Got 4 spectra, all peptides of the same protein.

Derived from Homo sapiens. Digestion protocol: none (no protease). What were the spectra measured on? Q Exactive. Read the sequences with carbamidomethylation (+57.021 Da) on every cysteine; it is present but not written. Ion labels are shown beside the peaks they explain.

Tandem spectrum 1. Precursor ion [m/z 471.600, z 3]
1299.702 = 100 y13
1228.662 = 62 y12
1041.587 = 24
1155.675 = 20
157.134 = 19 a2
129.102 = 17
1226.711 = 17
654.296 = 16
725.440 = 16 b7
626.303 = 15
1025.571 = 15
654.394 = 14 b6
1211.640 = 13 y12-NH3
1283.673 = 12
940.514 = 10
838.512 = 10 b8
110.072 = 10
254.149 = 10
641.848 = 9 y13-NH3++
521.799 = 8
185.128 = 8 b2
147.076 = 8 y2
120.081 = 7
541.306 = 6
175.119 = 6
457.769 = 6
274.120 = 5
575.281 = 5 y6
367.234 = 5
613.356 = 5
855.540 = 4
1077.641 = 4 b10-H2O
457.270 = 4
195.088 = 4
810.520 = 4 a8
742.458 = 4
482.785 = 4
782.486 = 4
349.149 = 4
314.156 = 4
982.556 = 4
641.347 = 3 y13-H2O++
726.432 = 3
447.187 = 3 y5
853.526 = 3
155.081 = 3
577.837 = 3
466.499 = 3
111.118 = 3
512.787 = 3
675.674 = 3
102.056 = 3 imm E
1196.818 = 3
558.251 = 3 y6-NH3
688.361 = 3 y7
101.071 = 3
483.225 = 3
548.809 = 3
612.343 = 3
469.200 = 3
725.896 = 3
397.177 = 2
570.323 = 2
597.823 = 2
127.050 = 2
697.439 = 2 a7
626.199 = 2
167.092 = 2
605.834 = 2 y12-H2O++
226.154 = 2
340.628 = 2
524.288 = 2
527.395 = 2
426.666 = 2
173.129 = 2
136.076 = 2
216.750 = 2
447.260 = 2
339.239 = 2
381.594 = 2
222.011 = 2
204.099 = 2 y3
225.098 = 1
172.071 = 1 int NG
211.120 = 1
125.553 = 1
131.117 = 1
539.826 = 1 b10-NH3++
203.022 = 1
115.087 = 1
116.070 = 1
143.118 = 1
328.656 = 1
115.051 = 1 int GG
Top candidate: LAARLEALKENGGA
ID confidence: very high

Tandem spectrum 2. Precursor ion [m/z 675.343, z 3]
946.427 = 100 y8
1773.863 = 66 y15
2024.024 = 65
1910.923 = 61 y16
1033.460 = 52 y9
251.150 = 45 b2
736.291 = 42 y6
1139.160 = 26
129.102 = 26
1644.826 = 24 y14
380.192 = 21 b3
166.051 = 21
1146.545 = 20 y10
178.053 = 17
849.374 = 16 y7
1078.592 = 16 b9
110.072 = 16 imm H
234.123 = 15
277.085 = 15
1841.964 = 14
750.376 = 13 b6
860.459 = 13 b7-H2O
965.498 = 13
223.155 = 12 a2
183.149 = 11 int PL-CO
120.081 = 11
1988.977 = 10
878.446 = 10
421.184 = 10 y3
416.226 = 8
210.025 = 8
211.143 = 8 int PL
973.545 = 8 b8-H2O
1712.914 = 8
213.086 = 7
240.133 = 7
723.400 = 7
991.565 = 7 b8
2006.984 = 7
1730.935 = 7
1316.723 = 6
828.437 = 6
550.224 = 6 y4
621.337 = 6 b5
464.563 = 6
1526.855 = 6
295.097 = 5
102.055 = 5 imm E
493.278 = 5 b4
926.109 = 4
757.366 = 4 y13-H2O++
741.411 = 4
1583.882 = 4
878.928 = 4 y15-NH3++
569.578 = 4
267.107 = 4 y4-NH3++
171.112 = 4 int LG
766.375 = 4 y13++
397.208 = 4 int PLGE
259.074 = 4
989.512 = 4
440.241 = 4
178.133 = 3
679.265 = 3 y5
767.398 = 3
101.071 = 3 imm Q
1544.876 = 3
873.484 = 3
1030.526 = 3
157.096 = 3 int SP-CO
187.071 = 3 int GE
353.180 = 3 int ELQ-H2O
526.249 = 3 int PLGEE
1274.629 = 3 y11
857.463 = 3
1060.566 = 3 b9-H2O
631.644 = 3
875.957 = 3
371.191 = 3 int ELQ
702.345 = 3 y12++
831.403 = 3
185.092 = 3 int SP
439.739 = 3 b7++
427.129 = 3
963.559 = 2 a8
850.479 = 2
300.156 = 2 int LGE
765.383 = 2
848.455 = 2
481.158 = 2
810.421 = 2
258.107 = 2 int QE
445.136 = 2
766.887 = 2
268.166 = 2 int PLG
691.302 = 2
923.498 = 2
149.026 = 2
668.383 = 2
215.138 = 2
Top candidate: LHELQEKLSPLGEEMRD
ID confidence: very high

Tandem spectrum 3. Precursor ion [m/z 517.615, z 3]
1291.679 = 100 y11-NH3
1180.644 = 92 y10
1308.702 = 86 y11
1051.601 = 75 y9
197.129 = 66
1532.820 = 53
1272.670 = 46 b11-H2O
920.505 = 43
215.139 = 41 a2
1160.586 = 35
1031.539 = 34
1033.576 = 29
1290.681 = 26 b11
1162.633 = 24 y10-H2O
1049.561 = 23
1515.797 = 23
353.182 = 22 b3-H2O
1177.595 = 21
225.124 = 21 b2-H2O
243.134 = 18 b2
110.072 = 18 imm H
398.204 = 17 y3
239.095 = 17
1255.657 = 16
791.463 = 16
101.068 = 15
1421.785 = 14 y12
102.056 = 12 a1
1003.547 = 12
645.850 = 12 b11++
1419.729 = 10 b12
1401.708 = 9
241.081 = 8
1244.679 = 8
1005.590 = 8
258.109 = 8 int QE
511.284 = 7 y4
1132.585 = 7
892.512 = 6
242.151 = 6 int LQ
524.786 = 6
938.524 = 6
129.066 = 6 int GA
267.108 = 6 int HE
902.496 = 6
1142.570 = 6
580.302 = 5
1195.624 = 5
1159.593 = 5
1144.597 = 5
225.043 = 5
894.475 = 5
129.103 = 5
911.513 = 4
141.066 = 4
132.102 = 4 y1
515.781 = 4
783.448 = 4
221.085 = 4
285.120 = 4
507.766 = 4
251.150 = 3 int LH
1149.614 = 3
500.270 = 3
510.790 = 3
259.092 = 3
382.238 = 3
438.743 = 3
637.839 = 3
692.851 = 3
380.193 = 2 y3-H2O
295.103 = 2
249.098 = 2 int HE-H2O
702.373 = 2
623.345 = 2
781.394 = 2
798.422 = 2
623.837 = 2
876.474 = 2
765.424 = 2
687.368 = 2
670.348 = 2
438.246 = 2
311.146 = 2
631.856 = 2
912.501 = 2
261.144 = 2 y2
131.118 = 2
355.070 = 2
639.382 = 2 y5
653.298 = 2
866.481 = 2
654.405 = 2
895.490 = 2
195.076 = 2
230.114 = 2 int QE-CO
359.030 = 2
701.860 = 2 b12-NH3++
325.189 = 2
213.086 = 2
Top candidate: ELQEGARQKLHEL
ID confidence: very high

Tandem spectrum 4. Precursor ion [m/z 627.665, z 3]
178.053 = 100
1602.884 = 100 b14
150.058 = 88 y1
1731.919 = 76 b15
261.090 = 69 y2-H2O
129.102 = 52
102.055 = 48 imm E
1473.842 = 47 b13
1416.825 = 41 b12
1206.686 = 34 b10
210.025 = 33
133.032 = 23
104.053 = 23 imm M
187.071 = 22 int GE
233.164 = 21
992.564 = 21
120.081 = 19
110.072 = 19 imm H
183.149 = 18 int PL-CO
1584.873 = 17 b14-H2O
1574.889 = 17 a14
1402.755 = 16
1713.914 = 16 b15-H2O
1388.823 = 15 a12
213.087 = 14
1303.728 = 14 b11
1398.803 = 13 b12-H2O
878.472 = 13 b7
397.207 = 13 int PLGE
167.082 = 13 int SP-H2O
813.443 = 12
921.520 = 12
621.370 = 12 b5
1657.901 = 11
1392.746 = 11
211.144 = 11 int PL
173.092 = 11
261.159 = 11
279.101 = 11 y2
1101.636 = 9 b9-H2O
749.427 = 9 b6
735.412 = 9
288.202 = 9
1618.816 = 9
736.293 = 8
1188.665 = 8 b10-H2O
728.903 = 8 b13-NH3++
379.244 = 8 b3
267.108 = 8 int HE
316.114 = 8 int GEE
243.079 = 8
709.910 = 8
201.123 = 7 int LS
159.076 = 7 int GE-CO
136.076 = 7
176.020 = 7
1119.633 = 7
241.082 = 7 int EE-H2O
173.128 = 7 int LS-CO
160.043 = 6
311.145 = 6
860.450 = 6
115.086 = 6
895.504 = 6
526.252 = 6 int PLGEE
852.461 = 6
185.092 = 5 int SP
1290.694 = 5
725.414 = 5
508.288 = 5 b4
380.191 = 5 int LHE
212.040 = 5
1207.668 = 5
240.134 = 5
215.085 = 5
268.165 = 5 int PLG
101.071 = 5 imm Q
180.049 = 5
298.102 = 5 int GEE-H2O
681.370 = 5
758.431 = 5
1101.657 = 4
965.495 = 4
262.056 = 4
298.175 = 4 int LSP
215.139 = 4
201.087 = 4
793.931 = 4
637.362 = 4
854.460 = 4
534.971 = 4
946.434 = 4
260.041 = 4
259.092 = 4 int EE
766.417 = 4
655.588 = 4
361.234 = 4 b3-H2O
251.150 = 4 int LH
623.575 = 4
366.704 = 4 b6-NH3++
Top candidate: KLHELQEKLSPLGEEM
ID confidence: very high

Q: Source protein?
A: Apolipoprotein A-I (APOA1, P02647).

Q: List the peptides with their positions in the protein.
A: ELQEGARQKLHEL (149-161), KLHELQEKLSPLGEEM (157-172), LHELQEKLSPLGEEMRD (158-174), LAARLEALKENGGA (198-211).

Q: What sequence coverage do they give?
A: Covered residues: 40/267 (15%).